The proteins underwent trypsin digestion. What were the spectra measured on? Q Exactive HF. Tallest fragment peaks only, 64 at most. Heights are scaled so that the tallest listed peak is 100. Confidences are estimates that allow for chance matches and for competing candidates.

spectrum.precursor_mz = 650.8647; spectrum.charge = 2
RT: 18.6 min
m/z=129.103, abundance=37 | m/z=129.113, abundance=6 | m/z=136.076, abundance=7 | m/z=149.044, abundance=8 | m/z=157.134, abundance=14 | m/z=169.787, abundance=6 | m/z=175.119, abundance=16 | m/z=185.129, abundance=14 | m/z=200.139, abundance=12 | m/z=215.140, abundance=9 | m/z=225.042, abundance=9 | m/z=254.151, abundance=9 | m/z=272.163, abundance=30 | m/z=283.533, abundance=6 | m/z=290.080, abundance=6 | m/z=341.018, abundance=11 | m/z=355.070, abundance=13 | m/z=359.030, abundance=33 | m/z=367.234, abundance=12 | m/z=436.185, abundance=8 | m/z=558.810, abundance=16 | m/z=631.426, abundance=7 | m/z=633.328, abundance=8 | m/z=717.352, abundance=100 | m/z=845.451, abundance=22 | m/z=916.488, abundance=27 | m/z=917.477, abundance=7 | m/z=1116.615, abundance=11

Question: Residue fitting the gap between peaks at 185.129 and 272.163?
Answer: The difference is 87.034, which corresponds to serine (S), residue mass 87.032.

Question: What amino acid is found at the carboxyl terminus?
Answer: The residue is arginine (R).

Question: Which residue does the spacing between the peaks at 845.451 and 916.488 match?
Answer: Measured gap 71.037 versus residue mass 71.037: a match to alanine (A).

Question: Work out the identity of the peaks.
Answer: 175.119: y1+ +R, 717.352: y7+, 845.451: y8+ +K, 916.488: y9+ +A, 1116.615: y11+ +SL, 558.810: y11++, 185.129: b2+ +AL, 272.163: b3+ +S, 254.151: b3-H2O+, 367.234: b4-H2O+, 157.134: a2+, 200.139: internal AK, 129.113: imm. R

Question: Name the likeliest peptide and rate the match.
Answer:
1) ALSLAKPSSAAER (prob. 0.99)

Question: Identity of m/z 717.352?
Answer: The m/z 717.352 peak is y7+, meaning the last 7 residues (PSSAAER), charge 1+.